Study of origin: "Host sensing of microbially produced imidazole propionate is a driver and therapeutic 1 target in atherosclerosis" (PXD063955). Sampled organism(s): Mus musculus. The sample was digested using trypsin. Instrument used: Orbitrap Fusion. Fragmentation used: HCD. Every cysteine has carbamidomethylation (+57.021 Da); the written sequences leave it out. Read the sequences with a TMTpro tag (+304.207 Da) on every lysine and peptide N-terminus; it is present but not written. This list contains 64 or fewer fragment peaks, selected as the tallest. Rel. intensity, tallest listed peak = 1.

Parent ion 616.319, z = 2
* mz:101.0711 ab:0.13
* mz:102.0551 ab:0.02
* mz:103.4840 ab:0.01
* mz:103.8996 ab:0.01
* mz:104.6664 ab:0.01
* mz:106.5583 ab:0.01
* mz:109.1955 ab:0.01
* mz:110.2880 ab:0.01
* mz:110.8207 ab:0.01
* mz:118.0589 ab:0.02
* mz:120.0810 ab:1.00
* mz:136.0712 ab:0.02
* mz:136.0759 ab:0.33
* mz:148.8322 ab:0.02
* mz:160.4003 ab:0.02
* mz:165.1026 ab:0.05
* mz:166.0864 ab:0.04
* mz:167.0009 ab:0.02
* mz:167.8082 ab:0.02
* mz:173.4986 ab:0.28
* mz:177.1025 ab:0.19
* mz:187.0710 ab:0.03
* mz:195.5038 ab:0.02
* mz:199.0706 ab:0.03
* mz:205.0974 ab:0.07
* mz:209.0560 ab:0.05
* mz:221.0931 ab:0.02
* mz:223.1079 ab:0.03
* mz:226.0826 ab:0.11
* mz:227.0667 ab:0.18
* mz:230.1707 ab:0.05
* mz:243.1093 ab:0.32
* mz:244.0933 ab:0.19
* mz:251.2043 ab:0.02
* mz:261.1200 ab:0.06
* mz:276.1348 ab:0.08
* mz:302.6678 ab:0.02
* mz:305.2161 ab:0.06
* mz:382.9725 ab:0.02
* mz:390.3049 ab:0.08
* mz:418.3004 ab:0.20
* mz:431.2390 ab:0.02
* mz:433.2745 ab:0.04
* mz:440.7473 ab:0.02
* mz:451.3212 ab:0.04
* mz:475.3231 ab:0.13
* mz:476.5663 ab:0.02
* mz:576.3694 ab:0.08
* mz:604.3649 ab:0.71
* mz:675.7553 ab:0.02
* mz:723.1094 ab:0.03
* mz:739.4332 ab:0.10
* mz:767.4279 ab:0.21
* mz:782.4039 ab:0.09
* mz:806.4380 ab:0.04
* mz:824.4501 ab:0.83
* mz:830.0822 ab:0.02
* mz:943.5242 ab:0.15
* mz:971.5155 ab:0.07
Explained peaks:
261.1200,y2
418.3004,b1
475.3231,b2
604.3649,b3
767.4279,b4
824.4501,b5
971.5155,b6
243.1093,y2-18
244.0933,y2-17
806.4380,b5-18
390.3049,a1
576.3694,a3
739.4332,a4
943.5242,a6
177.1025,internal GF-28
187.0710,internal GE
205.0974,internal GF
221.0931,internal YG
276.1348,internal FQ
101.0711,immonium Q
102.0551,immonium E
120.0810,immonium F
136.0759,immonium Y
305.2161,whole tag
Sequences that fit: {"LGEYGFQN": 0.98}
Modifications: only the fixed ones | Elemental formula: C50[13C]7H83N11[15N]2O17 | Matched intensity: 78% | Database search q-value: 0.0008 | Neutral mass: 1230.623 Da | Stretches of unproven order: Q7-N8